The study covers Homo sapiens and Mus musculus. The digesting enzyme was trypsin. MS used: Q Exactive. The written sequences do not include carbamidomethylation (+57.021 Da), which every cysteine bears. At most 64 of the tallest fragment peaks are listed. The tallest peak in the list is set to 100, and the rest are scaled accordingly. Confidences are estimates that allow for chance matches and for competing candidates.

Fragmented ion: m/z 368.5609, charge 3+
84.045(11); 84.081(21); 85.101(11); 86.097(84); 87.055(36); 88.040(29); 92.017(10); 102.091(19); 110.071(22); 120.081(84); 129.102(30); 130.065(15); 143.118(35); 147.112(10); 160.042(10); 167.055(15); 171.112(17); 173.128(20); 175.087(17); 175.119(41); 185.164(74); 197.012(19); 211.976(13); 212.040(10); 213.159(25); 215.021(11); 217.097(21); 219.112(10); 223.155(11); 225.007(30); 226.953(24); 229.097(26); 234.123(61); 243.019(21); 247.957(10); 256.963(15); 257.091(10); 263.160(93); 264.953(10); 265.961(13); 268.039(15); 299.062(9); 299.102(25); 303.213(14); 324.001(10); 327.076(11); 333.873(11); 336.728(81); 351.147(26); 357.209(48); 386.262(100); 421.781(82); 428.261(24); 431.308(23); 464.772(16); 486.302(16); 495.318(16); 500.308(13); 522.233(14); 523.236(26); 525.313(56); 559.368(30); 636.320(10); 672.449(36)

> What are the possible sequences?
* NFAVLQKKR (prob. 99%)

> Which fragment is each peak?
  386.262 y6^2+
  120.081 F immonium
  86.097 L/I immonium
  421.781 y7^2+
  336.728 y5^2+
  234.123 a2
  175.119 y1
  672.449 y5
  87.055 a1
  559.368 y4
  431.308 y3
  84.081 K-17 immonium
  495.318 y8^2+
  303.213 y2
  84.045 Q-17 immonium